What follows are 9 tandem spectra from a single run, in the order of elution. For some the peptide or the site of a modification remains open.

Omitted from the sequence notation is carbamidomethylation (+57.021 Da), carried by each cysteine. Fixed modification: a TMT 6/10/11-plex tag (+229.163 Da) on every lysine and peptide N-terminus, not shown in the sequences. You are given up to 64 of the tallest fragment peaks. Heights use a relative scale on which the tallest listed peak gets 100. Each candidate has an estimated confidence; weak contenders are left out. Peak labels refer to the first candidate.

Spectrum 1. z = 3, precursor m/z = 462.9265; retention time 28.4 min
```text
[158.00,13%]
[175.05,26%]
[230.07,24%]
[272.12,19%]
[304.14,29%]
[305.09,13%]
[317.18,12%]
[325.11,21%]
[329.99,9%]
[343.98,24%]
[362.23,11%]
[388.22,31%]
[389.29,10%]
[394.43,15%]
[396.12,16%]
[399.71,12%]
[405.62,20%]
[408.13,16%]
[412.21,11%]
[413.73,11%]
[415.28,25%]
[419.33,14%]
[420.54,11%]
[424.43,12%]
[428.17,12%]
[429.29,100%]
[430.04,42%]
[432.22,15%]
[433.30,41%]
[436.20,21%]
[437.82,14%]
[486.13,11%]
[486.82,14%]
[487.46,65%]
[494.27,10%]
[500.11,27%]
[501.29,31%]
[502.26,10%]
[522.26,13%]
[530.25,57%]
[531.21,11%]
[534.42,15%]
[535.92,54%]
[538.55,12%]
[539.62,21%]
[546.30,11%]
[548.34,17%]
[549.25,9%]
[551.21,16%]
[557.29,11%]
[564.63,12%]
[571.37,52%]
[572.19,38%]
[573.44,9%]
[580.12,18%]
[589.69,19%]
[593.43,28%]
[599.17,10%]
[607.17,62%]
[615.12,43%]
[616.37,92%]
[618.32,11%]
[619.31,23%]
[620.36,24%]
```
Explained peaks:
y1: 175.05
y3: 317.18
y4: 388.22
y4 M+1: 389.29
b2: 415.28
y8^2: 429.29
y9^2: 486.82
y5: 501.29
y10^2: 522.26
b3: 530.25
b3 M+1: 531.21
b8^2: 535.92
b9^2: 571.37
b10^2: 607.17
First choice: NADREALAAAR 0.95

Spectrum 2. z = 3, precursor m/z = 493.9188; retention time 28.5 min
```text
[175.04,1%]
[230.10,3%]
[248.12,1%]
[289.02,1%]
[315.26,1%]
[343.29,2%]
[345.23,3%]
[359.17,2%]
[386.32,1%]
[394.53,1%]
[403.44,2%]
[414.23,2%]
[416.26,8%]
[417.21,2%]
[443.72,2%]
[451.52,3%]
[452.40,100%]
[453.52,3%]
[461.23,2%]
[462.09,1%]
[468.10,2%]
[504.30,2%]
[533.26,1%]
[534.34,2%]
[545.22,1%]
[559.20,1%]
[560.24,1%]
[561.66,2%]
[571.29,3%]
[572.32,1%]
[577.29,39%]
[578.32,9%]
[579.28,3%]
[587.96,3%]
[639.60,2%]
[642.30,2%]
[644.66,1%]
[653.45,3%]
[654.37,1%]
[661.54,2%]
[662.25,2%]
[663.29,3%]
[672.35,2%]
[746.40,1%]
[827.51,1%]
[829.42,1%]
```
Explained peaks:
b4^2: 345.23
b6^2: 452.40
y5: 577.29
y5 M+1: 578.32
b9^2: 587.96
b10^2: 653.45
First choice: ESSRVDPSSMR 0.90

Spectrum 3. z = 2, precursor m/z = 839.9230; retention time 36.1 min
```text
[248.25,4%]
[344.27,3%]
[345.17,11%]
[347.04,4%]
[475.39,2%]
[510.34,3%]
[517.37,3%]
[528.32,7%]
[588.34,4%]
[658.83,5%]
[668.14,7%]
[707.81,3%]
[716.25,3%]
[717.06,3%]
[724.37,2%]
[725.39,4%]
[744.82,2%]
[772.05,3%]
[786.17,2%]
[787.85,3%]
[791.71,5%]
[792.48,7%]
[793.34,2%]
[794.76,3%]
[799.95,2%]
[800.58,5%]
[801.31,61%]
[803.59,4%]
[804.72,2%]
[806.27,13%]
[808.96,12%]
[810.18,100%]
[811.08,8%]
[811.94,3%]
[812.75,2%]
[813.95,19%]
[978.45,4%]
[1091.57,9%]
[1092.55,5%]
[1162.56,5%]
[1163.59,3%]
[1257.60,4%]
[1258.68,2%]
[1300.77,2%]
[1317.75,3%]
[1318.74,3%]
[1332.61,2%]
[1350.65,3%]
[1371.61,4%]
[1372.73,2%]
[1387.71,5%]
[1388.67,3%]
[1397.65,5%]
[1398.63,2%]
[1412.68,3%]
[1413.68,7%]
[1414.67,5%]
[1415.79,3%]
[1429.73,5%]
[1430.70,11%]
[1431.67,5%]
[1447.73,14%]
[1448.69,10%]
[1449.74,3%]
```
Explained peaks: nothing assigned
First choice: no reliable match

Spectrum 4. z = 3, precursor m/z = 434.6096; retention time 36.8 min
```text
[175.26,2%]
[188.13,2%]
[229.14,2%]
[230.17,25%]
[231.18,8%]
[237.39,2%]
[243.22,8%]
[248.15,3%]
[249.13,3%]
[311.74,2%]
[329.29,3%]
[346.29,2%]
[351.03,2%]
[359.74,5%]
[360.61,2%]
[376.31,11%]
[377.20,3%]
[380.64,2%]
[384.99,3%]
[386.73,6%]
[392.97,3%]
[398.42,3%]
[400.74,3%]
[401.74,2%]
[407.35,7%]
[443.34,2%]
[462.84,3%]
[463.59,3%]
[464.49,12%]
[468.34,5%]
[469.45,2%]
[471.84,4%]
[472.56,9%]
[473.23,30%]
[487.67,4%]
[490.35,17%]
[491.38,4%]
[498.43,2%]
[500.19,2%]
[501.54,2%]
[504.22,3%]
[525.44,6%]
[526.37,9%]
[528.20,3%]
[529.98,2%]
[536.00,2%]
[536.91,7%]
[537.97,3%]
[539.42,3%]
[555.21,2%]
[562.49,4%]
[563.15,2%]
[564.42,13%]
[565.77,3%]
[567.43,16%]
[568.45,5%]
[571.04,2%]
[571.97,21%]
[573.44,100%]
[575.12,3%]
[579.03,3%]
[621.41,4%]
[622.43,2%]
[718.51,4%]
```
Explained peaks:
b2^2: 243.22
b1: 329.29
y1: 376.31
y1 M+1: 377.20
y2-17: 473.23
y2: 490.35
y2 M+1: 491.38
b3-17: 567.43
b3-17 M+1: 568.45
y3: 621.41
y3 M+1: 622.43
y4: 718.51
First choice: VRVPMNK 0.90

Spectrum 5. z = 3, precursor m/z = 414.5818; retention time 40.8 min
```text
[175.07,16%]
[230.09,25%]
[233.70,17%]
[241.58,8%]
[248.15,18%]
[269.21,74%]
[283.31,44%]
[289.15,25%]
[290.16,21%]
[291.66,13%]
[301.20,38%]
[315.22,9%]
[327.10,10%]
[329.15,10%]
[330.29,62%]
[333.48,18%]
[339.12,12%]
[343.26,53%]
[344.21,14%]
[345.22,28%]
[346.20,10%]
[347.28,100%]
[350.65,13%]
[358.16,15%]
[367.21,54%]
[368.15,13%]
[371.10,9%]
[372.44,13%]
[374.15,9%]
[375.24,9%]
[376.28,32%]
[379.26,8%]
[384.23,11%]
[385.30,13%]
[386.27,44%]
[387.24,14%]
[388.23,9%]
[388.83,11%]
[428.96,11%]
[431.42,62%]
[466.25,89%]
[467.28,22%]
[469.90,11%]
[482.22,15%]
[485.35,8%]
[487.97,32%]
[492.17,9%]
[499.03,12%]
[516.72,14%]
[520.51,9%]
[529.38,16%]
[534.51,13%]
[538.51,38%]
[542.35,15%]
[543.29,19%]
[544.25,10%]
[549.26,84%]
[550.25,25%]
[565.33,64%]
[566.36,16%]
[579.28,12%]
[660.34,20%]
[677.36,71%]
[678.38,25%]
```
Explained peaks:
y1: 175.07
b2^2: 233.70
b3^2: 283.31
y2: 289.15
y5^2 or a1: 339.12
b4^2: 347.28
b1: 367.21
b1 M+1: 368.15
y3-18: 384.23
y6^2: 388.83
b2: 466.25
b2 M+1: 467.28
b7^2: 534.51
y4: 549.26
y4 M+1: 550.25
b3: 565.33
b3 M+1: 566.36
y5: 677.36
y5 M+1: 678.38
First choice: HVVQFLNR 0.80

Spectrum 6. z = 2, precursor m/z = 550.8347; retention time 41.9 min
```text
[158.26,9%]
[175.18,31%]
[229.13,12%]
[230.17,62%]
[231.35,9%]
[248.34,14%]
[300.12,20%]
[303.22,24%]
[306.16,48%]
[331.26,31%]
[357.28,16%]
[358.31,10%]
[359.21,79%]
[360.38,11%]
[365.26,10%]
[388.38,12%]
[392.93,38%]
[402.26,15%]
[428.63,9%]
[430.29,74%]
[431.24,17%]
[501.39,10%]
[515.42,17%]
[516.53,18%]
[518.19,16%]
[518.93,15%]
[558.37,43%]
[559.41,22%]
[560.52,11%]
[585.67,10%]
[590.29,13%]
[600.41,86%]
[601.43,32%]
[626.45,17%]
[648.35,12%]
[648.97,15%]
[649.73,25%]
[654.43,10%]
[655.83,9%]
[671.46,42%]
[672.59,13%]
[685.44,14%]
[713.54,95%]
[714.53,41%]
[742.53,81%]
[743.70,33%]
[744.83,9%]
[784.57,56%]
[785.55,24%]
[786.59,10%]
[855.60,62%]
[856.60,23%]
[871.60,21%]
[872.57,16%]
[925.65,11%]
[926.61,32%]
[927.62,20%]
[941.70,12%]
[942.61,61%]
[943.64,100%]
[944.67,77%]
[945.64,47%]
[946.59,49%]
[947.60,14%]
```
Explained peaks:
y1: 175.18
a1: 331.26
b1: 359.21
b1 M+1: 360.38
y4: 388.38
a2: 402.26
b2: 430.29
b2 M+1: 431.24
y5: 501.39
a3: 515.42
y6: 558.37
y6 M+1: 559.41
b4: 600.41
b4 M+1: 601.43
y7-17: 654.43
y7: 671.46
y7 M+1: 672.59
b5: 713.54
b5 M+1: 714.53
y8: 742.53
y8 M+1: 743.70
b6: 784.57
b6 M+1: 785.55
b7: 855.60
b7 M+1: 856.60
b8: 926.61
b8 M+1: 927.62
First choice: EALGLAAAR 0.99

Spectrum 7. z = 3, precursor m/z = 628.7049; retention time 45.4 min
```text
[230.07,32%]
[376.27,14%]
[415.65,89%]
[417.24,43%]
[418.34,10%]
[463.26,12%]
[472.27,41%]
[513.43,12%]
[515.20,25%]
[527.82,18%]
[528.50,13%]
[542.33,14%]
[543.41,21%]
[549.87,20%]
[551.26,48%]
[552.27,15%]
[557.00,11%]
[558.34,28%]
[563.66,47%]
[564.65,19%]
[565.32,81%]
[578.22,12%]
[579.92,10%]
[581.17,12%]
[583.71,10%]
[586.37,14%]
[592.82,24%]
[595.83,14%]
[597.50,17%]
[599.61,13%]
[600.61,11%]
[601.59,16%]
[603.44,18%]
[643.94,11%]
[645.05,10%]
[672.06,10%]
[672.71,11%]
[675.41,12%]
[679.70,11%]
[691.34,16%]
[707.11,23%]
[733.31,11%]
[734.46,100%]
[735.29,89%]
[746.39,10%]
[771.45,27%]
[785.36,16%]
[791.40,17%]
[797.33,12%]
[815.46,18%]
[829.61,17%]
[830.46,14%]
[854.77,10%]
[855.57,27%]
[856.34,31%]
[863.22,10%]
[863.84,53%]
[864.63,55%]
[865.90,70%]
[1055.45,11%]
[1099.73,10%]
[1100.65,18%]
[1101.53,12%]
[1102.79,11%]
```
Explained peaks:
y7^2 or b3^2: 415.65
y3: 417.24
y3 M+1: 418.34
b2: 472.27
y9^2: 528.50
b6^2: 563.66
y10^2: 707.11
b9^2: 734.46
y11^2: 771.45
b3: 829.61
b11^2: 855.57
y9: 1055.45
First choice: IEKPQAVQDIER 0.65

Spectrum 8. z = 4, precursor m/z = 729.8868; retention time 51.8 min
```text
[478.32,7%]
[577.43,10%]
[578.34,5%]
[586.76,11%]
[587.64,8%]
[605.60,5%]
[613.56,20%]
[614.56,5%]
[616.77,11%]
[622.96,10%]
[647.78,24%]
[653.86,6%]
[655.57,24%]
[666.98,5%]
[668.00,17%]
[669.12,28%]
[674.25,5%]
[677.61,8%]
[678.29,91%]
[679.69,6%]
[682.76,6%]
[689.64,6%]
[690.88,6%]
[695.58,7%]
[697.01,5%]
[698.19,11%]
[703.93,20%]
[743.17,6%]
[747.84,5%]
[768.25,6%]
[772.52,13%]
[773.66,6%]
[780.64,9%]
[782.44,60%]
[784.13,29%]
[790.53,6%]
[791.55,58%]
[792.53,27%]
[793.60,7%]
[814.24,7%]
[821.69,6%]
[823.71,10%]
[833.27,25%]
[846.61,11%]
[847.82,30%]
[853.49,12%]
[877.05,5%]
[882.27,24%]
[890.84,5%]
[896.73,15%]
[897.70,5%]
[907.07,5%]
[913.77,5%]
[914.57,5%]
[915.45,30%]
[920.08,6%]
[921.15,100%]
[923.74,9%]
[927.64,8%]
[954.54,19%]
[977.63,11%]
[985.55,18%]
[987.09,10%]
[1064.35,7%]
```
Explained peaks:
b2: 478.32
b3: 577.43
b3 M+1: 578.34
y10^2: 613.56
b8^2: 668.00
y11^2: 678.29
b10^2: 782.44
b5: 791.55
b5 M+1: 792.53
b11^2: 846.61
y20^3: 847.82
y7: 853.49
y8: 954.54
b7: 977.63
First choice: FTVVDGEKVEERDTGNNFFVR 0.95

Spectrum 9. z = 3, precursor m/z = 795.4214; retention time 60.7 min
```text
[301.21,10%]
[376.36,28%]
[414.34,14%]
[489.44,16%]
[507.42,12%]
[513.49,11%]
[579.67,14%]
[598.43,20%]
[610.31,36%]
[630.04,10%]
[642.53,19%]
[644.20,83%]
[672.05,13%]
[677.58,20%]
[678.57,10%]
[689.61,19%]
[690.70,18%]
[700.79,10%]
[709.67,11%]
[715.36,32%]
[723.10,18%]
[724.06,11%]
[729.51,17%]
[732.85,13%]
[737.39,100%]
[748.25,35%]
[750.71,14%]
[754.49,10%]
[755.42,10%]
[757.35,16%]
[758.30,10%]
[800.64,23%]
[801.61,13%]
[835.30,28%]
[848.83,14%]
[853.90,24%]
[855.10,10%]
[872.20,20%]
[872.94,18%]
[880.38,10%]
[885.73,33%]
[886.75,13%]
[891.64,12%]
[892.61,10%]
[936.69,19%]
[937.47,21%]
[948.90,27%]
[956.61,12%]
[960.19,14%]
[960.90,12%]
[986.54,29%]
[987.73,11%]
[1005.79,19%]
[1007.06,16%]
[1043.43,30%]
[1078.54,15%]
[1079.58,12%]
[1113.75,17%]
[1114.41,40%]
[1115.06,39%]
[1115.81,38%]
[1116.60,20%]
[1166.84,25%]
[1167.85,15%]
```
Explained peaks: nothing assigned
First choice: no peptide assigned

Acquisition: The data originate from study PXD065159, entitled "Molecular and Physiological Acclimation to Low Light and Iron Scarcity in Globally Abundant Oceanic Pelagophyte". The sample was sourced from Pelagomonas calceolata. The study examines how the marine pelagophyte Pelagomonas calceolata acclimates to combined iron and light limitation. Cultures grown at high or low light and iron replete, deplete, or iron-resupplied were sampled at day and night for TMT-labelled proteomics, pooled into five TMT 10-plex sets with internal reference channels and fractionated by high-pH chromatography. Sample details: strain: CCMP1756; material: cells; medium: Aquil synthetic seawater; mixed conditions: iron replete, deplete and resupply at high and low light, day and night, plus pooled reference; fraction: 9. Digestion: trypsin. These are CID spectra acquired on LTQ Orbitrap Velos. MS2 resolution: low (0.5 m/z tolerance).